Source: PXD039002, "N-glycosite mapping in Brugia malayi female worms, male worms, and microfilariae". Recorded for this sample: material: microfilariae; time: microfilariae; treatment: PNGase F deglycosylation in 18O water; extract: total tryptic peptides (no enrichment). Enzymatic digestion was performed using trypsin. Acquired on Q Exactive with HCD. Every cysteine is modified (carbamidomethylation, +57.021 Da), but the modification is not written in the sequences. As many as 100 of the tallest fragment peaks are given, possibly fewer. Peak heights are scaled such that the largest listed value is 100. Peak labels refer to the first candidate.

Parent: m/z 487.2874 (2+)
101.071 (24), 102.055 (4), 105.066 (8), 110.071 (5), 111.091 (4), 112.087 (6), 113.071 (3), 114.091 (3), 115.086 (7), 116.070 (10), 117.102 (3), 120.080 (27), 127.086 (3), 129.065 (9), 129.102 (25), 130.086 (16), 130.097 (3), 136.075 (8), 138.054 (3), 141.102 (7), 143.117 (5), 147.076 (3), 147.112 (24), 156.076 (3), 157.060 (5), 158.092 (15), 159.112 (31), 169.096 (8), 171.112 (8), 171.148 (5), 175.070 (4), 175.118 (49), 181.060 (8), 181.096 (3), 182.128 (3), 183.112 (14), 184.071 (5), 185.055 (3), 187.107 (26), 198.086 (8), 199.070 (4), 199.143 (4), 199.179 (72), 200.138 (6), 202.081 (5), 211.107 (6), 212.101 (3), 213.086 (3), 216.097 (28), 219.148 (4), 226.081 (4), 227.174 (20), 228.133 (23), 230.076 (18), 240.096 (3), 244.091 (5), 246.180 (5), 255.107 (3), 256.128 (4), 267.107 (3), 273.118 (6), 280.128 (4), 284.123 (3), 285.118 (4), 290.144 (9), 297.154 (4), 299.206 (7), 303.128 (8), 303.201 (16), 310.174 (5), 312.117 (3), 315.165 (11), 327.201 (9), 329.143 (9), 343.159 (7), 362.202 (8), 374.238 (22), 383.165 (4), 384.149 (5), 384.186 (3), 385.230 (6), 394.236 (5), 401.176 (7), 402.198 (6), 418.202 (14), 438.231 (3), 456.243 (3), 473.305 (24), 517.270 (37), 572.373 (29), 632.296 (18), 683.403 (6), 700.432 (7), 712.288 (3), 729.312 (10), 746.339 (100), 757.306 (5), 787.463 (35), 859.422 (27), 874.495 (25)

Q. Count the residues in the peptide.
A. Length: 10 residues.

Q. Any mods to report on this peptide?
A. No, none.

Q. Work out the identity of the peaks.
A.
- 787.463: y8
- 159.112: a2
- 572.373: y6
- 187.107: b2
- 874.495: y9
- 129.102: y1-H2O
- 147.112: y1
- 473.305: y5
- 101.071: imm Q
- 228.133: int. VAG
- 374.238: y4
- 130.086: y1-NH3
- 303.201: y3
- 315.165: int. SQV
- 327.201: int. QVV
- 169.096: b2-H2O
- 303.128: int. SSQ
- 700.432: y7
- 402.198: b4
- 683.403: y7-NH3
- 385.230: y8-H2O^2+
- 246.180: y2
- 394.236: y8^2+
- 256.128: b3-H2O
- 297.154: int. SQV-H2O
- 285.118: int. SSQ-H2O
- 384.186: b4-H2O

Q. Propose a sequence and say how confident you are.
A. VSSQVVAGVK
Probability: 99%
Likely also present: ILNDVQDR [z=2] - y1 175.118, b2 227.174, y2 290.144, y3 418.202, b4 456.243, y4 517.270, y5 632.296, y6 746.339, y7 859.422